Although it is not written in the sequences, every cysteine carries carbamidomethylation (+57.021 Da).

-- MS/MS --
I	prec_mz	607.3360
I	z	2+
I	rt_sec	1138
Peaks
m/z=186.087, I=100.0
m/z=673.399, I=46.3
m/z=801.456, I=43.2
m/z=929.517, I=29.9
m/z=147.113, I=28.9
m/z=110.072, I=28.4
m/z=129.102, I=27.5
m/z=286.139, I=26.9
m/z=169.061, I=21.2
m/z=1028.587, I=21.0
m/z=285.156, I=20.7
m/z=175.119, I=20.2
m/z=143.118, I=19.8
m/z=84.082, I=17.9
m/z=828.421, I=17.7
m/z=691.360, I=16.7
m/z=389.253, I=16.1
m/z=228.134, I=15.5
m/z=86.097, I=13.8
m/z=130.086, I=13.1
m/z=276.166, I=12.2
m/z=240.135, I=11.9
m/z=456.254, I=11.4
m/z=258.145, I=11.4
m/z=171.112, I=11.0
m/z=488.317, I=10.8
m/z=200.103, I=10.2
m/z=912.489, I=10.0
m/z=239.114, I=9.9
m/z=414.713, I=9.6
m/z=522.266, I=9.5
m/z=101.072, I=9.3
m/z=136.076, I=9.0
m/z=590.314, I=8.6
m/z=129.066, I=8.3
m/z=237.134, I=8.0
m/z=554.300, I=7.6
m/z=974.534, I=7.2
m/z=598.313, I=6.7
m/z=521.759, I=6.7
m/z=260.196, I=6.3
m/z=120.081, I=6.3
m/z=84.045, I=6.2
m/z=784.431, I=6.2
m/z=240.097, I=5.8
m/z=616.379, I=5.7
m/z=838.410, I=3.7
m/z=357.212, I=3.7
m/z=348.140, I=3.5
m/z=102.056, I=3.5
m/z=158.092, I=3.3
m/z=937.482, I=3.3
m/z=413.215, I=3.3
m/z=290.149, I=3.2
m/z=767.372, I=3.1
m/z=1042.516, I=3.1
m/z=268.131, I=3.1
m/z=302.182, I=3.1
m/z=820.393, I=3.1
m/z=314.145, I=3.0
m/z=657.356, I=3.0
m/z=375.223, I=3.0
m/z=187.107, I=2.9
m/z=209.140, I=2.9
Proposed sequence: GQVQQGQVLTR
Estimated confidence: 0.99
Mods: none
Matched intensity: 52%
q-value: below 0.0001
Neutral mass: 1212.657 Da
Residues whose order the peaks leave open: G1-Q2
Annotation: Imm-Q-NH3 84.045, Imm-L/I 86.097, Imm-Q 101.072, a2 158.092, b2-NH3 169.061, y1 175.119, b2 186.087, internal QV 228.134, b3-NH3 268.131, y2 276.166, b3 285.156, internal QQG 314.145, y3 389.253, b4 413.215, y8-H2O(2+) 456.254, y4 488.317, y5 616.379, y6 673.399, y7-NH3 784.431, y7 801.456, y8-NH3 912.489, y8 929.517, y9 1028.587
Probable second peptide in the scan: GIDVHTGSAVEK [z=2] - y1 147.113, b2 171.112, b3 286.139, y3 375.223, b5 522.266, y6 590.314, y7 691.360, b8 767.372, y8 828.421, b9 838.410, y10 1042.516

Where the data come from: Sample organism: Myxococcus xanthus DK 1622. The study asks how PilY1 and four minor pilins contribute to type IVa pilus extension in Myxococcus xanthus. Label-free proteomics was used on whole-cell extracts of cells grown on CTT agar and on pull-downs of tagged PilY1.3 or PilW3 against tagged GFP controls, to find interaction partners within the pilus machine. Recorded for this sample: strain: DK1622 derivative. Proteolysis: trypsin. Spectra from Q Exactive.